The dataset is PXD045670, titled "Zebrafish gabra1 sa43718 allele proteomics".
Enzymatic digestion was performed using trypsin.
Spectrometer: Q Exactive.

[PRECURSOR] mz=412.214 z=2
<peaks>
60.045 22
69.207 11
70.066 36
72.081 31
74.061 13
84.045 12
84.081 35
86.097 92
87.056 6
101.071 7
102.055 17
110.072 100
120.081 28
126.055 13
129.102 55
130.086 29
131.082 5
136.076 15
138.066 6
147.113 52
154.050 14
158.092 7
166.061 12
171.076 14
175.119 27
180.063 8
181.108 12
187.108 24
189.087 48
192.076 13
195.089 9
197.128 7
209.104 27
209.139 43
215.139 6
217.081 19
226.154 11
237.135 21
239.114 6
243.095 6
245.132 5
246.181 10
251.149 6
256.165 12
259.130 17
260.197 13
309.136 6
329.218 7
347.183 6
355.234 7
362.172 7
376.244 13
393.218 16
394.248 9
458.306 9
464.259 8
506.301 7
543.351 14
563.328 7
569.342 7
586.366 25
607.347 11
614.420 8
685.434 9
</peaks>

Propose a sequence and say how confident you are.
1. SETIM[Oxidation]VK | 99%

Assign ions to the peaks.
imm. L/I (86.097) | y1-H2O (129.102) | y1 (147.113) | a2 (189.087) | imm. K-NH3 (84.081) | imm. V (72.081) | y1-NH3 (130.086) | a1 (60.045) | b2 (217.081) | imm. E (102.055) | y3 (393.218) | y5-CH4SO (543.351) | imm. T (74.061) | imm. E-H2O (84.045) | y5 (607.347) | y2 (246.181) | y4 (506.301) | y3-CH4SO (329.218) | internal TIM[Oxidation] (362.172)

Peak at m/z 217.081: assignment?
The peak at m/z 217.081 is assigned to b2, which represents the first 2 residues (SE), charge 1+.